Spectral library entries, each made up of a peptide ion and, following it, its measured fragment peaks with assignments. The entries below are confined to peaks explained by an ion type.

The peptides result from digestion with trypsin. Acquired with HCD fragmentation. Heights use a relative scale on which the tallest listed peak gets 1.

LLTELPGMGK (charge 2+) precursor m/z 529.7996
#1 147.112   0.050 [y(1)]
#2 155.081   0.058 [int PG]
#3 183.149   0.058 [int LP-28]
#4 186.123   0.022 [y(2)-18]
#5 187.108   0.013 [y(2)-17]
#6 187.143   0.017 [int LT-28]
#7 197.128   0.019 [int LT-18]
#8 199.181   0.587 [a(2)]
#9 203.103   0.057 [int TE-28]
#10 204.134   0.128 [y(2)]
#11 211.144   0.024 [int LP]
#12 213.086   0.022 [int TE-18]
#13 215.139   0.047 [int LT]
#14 227.175   0.182 [b(2)]
#15 231.097   0.146 [int TE]
#16 268.167   0.018 [int LPG]
#17 286.122   0.056 [int PGM]
#18 310.211   0.015 [b(3)-18]
#19 326.172   0.050 [int LTE-18]
#20 328.224   0.020 [b(3)]
#21 335.176   0.057 [y(3)]
#22 343.144   0.070 [int PGMG]
#23 344.182   0.042 [int LTE]
#24 392.196   0.065 [y(4)]
#25 439.253   0.016 [b(4)-18]
#26 464.252   0.049 [y(9)-18(2+)]
#27 489.249   1.000 [y(5)]
#28 520.795   0.014 [parent-18(2+)]
#29 602.332   0.234 [y(6)]
#30 713.370   0.017 [y(7)-18]
#31 731.381   0.079 [y(7)]
#32 832.422   0.438 [y(8)]
#33 927.499   0.017 [y(9)-18]
#34 945.511   0.060 [y(9)]
Reliability: 0.99

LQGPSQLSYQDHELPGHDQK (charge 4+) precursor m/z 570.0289
#1 147.113   0.714 [y(1)]
#2 225.124   0.286 [b(2)-17]
#3 242.150   0.419 [b(2)]
#4 257.161   0.168 [y(2)-18]
#5 258.144   0.368 [y(2)-17]
#6 275.172   0.280 [y(2)]
#7 390.197   0.124 [y(3)]
#8 465.248   0.113 [b(5)-18]
#9 527.257   0.103 [y(4)]
#10 530.759   0.154 [y(9)(2+)]
#11 611.318   0.155 [b(6)]
#12 663.320   0.119 [y(6)-18]
#13 681.334   1.000 [y(6)]
#14 733.843   0.299 [y(12)(2+)]
#15 777.351   0.623 [y(13)(2+)]
#16 794.414   0.302 [y(7)]
#17 833.891   0.269 [y(14)(2+)]
#18 889.418   0.173 [y(15)-17(2+)]
Reliability: 0.99

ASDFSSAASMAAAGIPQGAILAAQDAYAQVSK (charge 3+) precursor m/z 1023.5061
#1 147.113   0.160 [y(1)]
#2 200.103   0.079 [int AQ]
#3 219.079   0.055 [int SM]
#4 226.119   0.487 [int PQ]
#5 234.145   0.449 [y(2)]
#6 235.108   0.147 [int FS]
#7 274.105   0.126 [b(3)]
#8 283.140   0.662 [int PQG]
#9 313.188   0.052 [int AAGI]
#10 315.130   0.068 [int AQD]
#11 333.213   0.312 [y(3)]
#12 350.135   0.080 [int SDF]
#13 354.178   0.962 [int PQGA]
#14 384.226   0.059 [int LAAQ]
#15 386.165   0.127 [int AAQD]
#16 393.176   0.077 [a(4)]
#17 421.171   0.079 [b(4)]
#18 444.248   0.075 [y(4)-17]
#19 461.271   0.364 [y(4)]
#20 467.261   0.618 [int PQGAI]
#21 490.197   0.067 [b(5)-18]
#22 508.204   0.076 [b(5)]
#23 532.310   0.401 [y(5)]
#24 577.229   0.073 [b(6)-18]
#25 580.345   0.352 [int PQGAIL]
#26 648.270   0.193 [b(7)-18]
#27 666.267   0.234 [b(7)]
#28 695.369   0.298 [y(6)]
#29 719.297   0.125 [b(8)-18]
#30 737.314   0.208 [b(8)]
#31 766.411   0.381 [y(7)]
#32 806.342   0.191 [b(9)-18]
#33 824.348   0.077 [b(9)]
#34 857.432   0.067 [y(17)-17(2+)]
#35 865.953   0.587 [y(17)(2+)]
#36 866.459   0.752 [y(17)(2+) isotope]
#37 881.435   0.514 [y(8)]
#38 937.374   0.127 [b(10)-18]
#39 955.370   0.074 [b(10)]
#40 992.474   0.217 [y(9)-17]
#41 1008.414   0.182 [b(11)-18]
#42 1009.500   0.448 [y(9)]
#43 1026.428   0.077 [b(11)]
#44 1079.452   0.152 [b(12)-18]
#45 1080.534   1.000 [y(10)]
#46 1097.458   0.174 [b(12)]
#47 1134.537   0.071 [y(11)-17]
#48 1150.473   0.139 [b(13)-18]
#49 1151.569   0.984 [y(11)]
#50 1168.509   0.130 [b(13)]
#51 1207.511   0.240 [b(14)-18]
#52 1225.521   0.263 [b(14)]
#53 1264.655   0.887 [y(12)]
#54 1320.583   0.147 [b(15)-18]
#55 1338.605   0.223 [b(15)]
#56 1339.599   0.247 [b(15) isotope]
#57 1377.748   0.284 [y(13)]
#58 1505.806   0.282 [y(15)]
#59 1730.909   0.573 [y(17)]
Reliability: 0.99

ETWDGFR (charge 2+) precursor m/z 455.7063
#1 158.093   0.075 [y(1)-17]
#2 159.092   0.755 [immonium W]
#3 175.119   0.316 [y(1)]
#4 177.103   0.046 [int GF-28]
#5 203.102   0.091 [a(2)]
#6 205.097   0.014 [int GF]
#7 213.087   0.089 [b(2)-18]
#8 231.098   0.032 [b(2)]
#9 260.139   0.049 [int TW-28]
#10 288.135   0.029 [int TW]
#11 302.114   0.033 [int WD]
#12 305.162   0.034 [y(2)-17]
#13 322.189   0.059 [y(2)]
#14 332.148   0.241 [y(5)-17(2+)]
#15 340.662   0.015 [y(5)(2+)]
#16 359.135   0.029 [int WDG]
#17 362.181   0.046 [y(3)-17]
#18 379.209   1.000 [y(3)]
#19 399.168   0.012 [b(3)-18]
#20 476.224   0.083 [y(4)-18]
#21 477.210   0.047 [y(4)-17]
#22 494.236   0.734 [y(4)]
#23 662.306   0.036 [y(5)-18]
#24 680.315   0.487 [y(5)]
#25 781.365   0.055 [y(6)]
Reliability: 0.99